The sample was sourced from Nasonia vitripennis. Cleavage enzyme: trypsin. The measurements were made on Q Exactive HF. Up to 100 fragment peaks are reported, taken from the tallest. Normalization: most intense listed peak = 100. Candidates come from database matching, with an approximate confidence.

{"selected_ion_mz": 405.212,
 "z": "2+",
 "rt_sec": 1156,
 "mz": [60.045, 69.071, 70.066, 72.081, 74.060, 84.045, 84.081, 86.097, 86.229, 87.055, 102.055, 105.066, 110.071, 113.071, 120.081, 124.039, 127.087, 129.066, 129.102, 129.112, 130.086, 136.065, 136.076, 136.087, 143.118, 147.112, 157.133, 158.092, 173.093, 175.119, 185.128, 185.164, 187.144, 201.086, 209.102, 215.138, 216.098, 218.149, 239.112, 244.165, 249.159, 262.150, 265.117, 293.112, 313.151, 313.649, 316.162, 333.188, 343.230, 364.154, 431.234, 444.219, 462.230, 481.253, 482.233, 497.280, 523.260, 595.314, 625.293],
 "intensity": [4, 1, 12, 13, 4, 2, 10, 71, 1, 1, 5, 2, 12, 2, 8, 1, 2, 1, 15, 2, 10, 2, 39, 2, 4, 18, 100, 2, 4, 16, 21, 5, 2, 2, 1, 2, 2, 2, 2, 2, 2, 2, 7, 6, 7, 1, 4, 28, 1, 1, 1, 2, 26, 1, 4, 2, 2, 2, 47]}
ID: AIYEASR (75%); ALYEASR (25%)
The sequence fits with Ile and with Leu.
Measured neutral mass: 808.409 Da
Assignments (best match):
imm S 60.05
imm E-H2O 84.05
imm L/I 86.10
imm E 102.06
imm R 129.11
imm Y 136.08
a2 157.13
y1-NH3 158.09
internal EA-CO 173.09
y1 175.12
b2 185.13
internal EA 201.09
y2 262.15
internal YE-CO 265.12
internal YE 293.11
y5^2 313.15
y3-NH3 316.16
y3 333.19
y4-H2O 444.22
y4 462.23
y5 625.29